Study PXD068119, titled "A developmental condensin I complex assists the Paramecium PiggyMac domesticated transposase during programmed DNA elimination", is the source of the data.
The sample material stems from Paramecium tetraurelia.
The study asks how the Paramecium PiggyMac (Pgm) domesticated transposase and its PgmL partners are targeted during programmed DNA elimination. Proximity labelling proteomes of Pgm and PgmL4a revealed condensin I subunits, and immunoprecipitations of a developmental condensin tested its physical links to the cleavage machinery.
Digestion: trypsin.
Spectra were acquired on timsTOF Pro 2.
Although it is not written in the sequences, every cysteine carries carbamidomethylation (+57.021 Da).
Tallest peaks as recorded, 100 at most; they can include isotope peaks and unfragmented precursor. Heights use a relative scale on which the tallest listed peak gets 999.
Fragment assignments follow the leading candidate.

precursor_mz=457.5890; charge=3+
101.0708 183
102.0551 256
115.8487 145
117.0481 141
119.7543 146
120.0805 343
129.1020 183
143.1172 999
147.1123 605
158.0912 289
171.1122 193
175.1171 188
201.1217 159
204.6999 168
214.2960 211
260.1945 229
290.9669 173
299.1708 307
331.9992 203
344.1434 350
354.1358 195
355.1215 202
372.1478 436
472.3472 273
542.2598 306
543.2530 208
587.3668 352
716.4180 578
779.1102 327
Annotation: 147.11 is y(1), 260.19 is y(2), 472.35 is y(4), 587.37 is y(5), 716.42 is y(6), 171.11 is b(2), 299.17 is b(3), 542.26 is b(5), 129.10 is y(1)-18, 143.12 is a(2), 344.14 is internal EDV, 372.15 is internal QQD, 101.07 is immonium Q, 102.06 is immonium E
Putative IDs:
1. AVQQDIEDVIIK, firm, 99%
Formula: C60H103N15O21 | Theoretical neutral mass: 1369.7453 Da | Error: -0.1 ppm | Bond coverage: 8 of 11 | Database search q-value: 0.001 | Neutral mass: 1369.745 Da | Residues whose order the peaks leave open: A1-V2, Q4-D5, V9-I10